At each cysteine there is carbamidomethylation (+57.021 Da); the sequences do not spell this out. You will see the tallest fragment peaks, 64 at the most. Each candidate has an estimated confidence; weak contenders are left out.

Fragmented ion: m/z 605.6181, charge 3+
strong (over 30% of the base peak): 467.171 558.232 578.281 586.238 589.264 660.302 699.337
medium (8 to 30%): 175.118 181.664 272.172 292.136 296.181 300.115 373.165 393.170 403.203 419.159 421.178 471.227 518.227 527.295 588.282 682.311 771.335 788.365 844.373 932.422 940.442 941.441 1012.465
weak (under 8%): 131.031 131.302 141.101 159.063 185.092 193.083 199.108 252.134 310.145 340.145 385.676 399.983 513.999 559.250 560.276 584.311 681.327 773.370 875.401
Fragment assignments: 175.118 y(1) +R, 403.203 y(3) +NN, 518.227 y(4) +D, 589.264 y(5) +A, 660.302 y(6) +A, 788.365 y(7) +Q, 875.401 y(8) +S, 932.422 y(9) +G, 527.295 b(5), 584.311 b(6) +G, 699.337 b(7) +D, 940.442 b(10) +PSG, 578.281 b(12)++ +SQ, 771.335 y(7)-NH3, 385.676 y(7)-H2O++, 681.327 b(7)-H2O, 682.311 b(7)-NH3, 185.092 int. PS
Matches:
1) RGALEGDPSGSQAADNNR (almost certain, 99%)
Mods: none; Precursor mass error: +1.2 ppm; Explained intensity: 44%; Bonds covered: 11 of 17; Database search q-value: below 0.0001; Protein match: Urease subunit alpha (ureC, P9WFF1); Organism: Mycobacterium tuberculosis; Precursor neutral mass: 1813.832 Da; Stretches of unproven order: R1-E5, P8-S9

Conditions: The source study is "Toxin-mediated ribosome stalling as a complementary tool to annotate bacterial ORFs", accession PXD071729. Sample from Mycobacterium tuberculosis H37Rv. Digestion of the proteins employed trypsin. Mass spectrometer used: Orbitrap Eclipse.